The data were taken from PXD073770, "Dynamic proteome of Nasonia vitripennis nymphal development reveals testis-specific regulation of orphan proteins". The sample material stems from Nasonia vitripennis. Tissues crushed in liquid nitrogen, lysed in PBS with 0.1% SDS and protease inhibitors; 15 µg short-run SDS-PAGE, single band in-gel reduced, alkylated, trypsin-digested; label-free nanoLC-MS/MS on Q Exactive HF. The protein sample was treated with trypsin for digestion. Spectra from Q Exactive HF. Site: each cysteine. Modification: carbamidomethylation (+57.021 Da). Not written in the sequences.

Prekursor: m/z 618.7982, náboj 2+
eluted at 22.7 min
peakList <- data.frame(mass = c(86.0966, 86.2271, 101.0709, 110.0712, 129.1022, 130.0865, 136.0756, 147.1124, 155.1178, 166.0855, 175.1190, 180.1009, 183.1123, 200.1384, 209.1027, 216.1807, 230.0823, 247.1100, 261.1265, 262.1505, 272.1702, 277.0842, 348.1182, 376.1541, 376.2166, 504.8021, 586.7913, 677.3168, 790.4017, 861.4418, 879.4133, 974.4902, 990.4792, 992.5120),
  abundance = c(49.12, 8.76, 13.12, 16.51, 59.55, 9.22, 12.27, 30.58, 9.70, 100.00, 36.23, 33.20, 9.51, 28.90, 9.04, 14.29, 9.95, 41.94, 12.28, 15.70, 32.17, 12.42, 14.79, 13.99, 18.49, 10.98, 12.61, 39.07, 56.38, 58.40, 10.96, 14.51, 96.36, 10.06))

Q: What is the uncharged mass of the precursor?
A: Neutral mass = 2 × (m/z − 1.00728) = 1235.582 Da.

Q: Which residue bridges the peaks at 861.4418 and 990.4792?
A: Observed difference: 129.0374. Matching residue: glutamate (E). Residue mass: 129.0426.

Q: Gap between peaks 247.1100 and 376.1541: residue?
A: Observed difference: 129.0441. Matching residue: glutamate (E). Residue mass: 129.0426.

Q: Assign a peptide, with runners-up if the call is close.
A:
1) VM(ox)EALNTAESR [0.99]

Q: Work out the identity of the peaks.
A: 175.1190 [y1]; 262.1505 [y2]; 677.3168 [y6]; 790.4017 [y7]; 861.4418 [y8]; 990.4792 [y9]; 247.1100 [b2]; 376.1541 [b3]; 183.1123 [b2-CH4SO]; 277.0842 [int(M(ox)E)]; 348.1182 [int(M(ox)EA)]; 86.0966 [imm L/I]